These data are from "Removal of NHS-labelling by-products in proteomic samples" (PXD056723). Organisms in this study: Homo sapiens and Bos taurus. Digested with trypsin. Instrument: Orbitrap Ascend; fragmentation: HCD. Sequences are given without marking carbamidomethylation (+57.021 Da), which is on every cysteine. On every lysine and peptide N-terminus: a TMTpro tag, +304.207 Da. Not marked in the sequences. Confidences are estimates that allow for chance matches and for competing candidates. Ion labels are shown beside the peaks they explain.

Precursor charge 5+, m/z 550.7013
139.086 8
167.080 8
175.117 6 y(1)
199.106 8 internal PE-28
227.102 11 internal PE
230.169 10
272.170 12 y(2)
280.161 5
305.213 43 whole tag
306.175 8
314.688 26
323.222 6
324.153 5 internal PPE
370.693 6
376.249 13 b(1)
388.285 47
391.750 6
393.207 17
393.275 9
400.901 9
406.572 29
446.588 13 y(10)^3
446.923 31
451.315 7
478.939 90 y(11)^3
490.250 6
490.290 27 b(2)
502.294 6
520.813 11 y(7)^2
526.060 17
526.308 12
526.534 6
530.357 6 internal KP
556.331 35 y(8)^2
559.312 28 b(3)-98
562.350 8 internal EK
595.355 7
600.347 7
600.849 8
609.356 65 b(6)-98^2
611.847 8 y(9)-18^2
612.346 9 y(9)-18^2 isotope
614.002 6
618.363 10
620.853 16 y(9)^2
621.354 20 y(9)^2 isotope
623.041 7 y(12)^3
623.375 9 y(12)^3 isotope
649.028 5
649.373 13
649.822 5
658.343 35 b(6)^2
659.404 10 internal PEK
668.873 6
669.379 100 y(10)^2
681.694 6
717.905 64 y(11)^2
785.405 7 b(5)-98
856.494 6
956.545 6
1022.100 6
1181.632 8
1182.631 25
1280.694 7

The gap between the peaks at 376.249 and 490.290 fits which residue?
Spacing 114.041 -> asparagine (N), residue mass 114.043.

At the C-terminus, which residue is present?
That is arginine (R).

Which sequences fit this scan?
{"ANS(ph)PEKPPEAGAAHKPR": "99%"}